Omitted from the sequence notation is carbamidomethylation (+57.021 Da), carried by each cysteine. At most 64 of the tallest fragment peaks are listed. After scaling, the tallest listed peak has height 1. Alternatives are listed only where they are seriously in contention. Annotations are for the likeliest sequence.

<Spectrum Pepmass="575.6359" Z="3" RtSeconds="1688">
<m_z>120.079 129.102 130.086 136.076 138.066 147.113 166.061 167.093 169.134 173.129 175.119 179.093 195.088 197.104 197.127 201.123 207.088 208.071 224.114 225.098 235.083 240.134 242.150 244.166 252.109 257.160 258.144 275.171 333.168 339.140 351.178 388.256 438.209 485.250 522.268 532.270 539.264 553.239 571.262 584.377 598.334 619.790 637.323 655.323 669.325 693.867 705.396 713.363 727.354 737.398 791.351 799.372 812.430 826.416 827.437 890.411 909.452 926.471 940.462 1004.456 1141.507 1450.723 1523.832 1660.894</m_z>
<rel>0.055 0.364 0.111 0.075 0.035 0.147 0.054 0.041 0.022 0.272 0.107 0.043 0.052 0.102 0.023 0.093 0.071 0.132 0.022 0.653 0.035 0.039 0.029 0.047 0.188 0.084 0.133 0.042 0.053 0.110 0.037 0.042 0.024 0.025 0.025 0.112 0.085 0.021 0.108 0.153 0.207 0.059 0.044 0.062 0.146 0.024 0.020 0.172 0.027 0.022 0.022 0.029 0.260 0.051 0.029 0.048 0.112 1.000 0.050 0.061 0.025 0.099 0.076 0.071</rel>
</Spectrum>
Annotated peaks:
147.113  y1
275.171  y2
388.256  y3
244.166  y4 2+
584.377  y5
737.398  y12 2+
252.109  b2
351.178  b3
571.262  b9 2+
619.790  b10 2+
669.325  b11 2+
1450.723  b12
129.102  y1-H2O
130.086  y1-NH3
257.160  y2-H2O
258.144  y2-NH3
705.396  y12-CH4SO 2+
1523.832  y13-CH4SO
235.083  b2-NH3
333.168  b3-H2O
224.114  a2
120.079  imm F
First choice: HNVFM[Oxidation]RPQDPVIQK (0.99)
Mods: oxidation on M5
Theoretical neutral mass: 1723.8828 Da
Share of listed intensity explained: 31%
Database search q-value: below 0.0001
Source protein: hydroxyacylglutathione hydrolase (SMACR_02597, A0A8S9A722)
Protein positions: 247-260
Protein's organism: Sordaria macrospora

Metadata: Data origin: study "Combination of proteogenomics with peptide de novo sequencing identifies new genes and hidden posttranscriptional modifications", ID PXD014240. The sample derives from Sordaria macrospora. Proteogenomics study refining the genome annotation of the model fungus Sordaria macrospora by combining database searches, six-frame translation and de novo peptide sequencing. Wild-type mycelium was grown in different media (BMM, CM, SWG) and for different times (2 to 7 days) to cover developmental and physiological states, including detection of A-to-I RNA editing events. Experimental condition: strain: R19027 (wild type); genotype: wild type; genome: PRJNA391581; material: mycelium; time: 7 days; medium: BMM liquid medium; method: trypsin digestion, pH 8. Cleavage enzyme: trypsin.